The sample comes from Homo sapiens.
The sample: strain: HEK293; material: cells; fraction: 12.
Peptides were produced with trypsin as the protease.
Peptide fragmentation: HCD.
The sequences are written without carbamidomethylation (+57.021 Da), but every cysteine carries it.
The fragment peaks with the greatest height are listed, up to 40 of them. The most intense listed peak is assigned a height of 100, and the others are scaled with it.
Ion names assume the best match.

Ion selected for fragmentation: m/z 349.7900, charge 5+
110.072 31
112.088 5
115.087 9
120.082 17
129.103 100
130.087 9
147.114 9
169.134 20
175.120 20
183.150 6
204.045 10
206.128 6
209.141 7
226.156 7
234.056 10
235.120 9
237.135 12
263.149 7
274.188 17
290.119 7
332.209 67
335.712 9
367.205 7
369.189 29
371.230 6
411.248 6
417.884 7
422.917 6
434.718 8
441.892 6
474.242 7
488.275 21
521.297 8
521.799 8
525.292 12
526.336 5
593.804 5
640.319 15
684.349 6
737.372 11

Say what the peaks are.
  110.072 Imm-H
  112.088 Imm-R-NH3
  120.082 Imm-F
  169.134 a2
  175.120 y1
  206.128 y3++
  263.149 y4++
  274.188 y2
  367.205 b7++
  369.189 y6++
  411.248 y3
  441.892 y11+++
  474.242 y12+++
  525.292 y4
  593.804 y10++
  640.319 y5
  684.349 int(PHSSFK)
  737.372 y6

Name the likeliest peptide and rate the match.
  PVKPHSSFKPDNHVR: fairly high, 90%

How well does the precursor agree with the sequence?
theoretical_mz=349.7907; error=-1.9 ppm.